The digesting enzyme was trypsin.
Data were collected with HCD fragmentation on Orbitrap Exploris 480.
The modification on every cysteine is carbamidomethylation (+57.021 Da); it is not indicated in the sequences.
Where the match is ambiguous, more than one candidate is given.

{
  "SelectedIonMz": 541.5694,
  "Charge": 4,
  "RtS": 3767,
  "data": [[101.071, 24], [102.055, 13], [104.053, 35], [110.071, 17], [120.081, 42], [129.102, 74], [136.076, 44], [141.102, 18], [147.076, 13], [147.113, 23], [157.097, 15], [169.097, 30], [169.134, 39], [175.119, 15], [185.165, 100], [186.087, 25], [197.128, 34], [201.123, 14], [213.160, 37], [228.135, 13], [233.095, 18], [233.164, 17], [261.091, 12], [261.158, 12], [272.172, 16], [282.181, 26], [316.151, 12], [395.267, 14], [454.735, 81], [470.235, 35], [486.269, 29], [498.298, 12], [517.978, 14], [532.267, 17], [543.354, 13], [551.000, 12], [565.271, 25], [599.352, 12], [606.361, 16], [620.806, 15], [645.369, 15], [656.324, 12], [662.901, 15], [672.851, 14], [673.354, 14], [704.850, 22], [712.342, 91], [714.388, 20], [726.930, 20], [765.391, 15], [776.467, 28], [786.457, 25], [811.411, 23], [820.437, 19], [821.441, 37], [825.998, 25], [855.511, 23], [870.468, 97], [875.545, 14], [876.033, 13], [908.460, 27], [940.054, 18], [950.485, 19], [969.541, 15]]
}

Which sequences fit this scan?
VGQEVVVQIVKEPISTKGPR (99%)

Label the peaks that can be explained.
101.071 [imm. Q] | 102.055 [imm. E] | 129.102 [a2] | 157.097 [b2] | 175.119 [y1] | 272.172 [y2] | 517.978 [y14+++] | 551.000 [y15+++] | 606.361 [y11++] | 645.369 [y6] | 662.901 [y12++] | 726.930 [y13++] | 776.467 [y14++] | 825.998 [y15++] | 855.511 [y8] | 940.054 [y17++]
Probably mixed in: IVGVDLPQNK/2 at m/z 541.81, with 147.113 [y1] | 213.160 [b2] | 261.158 [y2] | 486.269 [y4] | 599.352 [y5] | 870.468 [y8] | 969.541 [y9]